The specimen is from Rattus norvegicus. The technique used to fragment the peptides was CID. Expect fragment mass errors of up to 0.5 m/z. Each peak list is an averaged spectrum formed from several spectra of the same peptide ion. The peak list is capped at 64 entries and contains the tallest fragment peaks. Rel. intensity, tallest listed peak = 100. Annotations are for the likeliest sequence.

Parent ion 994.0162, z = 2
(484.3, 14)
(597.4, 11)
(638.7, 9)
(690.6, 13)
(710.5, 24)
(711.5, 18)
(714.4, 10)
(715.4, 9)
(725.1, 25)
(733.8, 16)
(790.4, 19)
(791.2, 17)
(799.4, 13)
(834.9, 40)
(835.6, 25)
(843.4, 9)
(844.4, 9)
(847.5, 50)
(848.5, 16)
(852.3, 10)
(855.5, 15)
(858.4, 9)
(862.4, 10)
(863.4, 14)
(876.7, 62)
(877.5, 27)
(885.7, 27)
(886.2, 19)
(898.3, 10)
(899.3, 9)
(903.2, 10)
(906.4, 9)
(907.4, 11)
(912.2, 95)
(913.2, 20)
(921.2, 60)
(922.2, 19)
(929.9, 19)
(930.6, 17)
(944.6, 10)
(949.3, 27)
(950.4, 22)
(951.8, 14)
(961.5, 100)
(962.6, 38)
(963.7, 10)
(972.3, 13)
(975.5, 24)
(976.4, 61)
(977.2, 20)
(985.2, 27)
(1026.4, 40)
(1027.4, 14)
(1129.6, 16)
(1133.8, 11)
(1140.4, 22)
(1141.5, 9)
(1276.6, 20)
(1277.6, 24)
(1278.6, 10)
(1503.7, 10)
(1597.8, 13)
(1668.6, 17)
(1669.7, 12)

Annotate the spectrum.
y8 at 858.4, y10 at 1026.4, y11 at 1140.4, y12 at 1277.6, y14 at 1503.7, b4 at 484.3, b5 at 597.4, b6 at 710.5, b7 at 847.5, b8 at 961.5, b10 at 1129.6, b11 at 1276.6, b14 at 1597.8, b15^2+ at 834.9, b17^2+ at 921.2, b8-17 or y17^2+ at 944.6, precursor-18^2+ at 985.2, b7 isotope at 848.5, b8 isotope at 962.6, y10 isotope at 1027.4, y11 isotope at 1141.5, y12 isotope at 1278.6

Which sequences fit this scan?
VRVELLHNPAFCSMATAK [99%]

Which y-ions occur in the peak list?
y8, y10, y11, y12 and y14.

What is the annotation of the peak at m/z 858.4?
m/z 858.4 is assigned as y8, that is, the last 8 residues (FCSMATAK), charge 1+.

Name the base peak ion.
m/z 961.5 represents b8, namely the first 8 residues (VRVELLHN), charge 1+.

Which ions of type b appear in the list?
b4, b5, b6, b7, b8, b10, b11, b14, b15 and b17.